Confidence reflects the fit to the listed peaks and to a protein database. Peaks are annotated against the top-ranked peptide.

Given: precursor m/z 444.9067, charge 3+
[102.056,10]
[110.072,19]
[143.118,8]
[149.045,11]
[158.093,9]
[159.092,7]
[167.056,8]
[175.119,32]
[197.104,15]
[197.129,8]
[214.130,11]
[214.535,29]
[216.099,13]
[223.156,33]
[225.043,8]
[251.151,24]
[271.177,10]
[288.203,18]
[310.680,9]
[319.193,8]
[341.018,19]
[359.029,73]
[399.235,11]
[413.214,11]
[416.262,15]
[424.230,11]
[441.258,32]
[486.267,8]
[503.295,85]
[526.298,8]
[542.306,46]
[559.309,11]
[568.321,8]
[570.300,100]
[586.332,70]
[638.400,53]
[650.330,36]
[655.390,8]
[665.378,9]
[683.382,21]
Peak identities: 175.119 y1; 288.203 y2; 416.262 y3; 503.295 y4; 650.330 y5; 214.130 b2; 441.258 b4; 570.300 b5; 683.382 b6; 158.093 y1-NH3; 271.177 y2-NH3; 399.235 y3-NH3; 486.267 y4-NH3; 586.332 y5-CH4SO; 197.104 b2-NH3; 424.230 b4-NH3; 665.378 b6-H2O; 542.306 a5; 655.390 a6; 216.099 internal-SQ; 102.056 immonium E
Shortlist: {"GRLNELM[Oxidation]SQIR": "99%"}
Mods: oxidation on M7; Chemical formula: C54H97N19O18S; Monoisotopic mass: 1331.6980 Da; Precursor error: +0.2 ppm; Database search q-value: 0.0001; Measured neutral mass: 1331.698 Da

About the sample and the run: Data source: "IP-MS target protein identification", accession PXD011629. Monoclonal antibodies were used to immunoprecipitate their target proteins from cell culture extracts, maize or zebrafish tissue lysates. The specific bands, identified by comparison with a negative antibody control on SDS-PAGE and Western blot, were excised and analysed by LC-MS/MS to identify the antigen. Recorded for this sample: material: SDS-PAGE gel band of immunoprecipitate; treatment: immunoprecipitation with monoclonal antibody; extract: antibody pull-down, in-gel digest. The enzyme used for digestion was trypsin. Precursor fragmentation: HCD.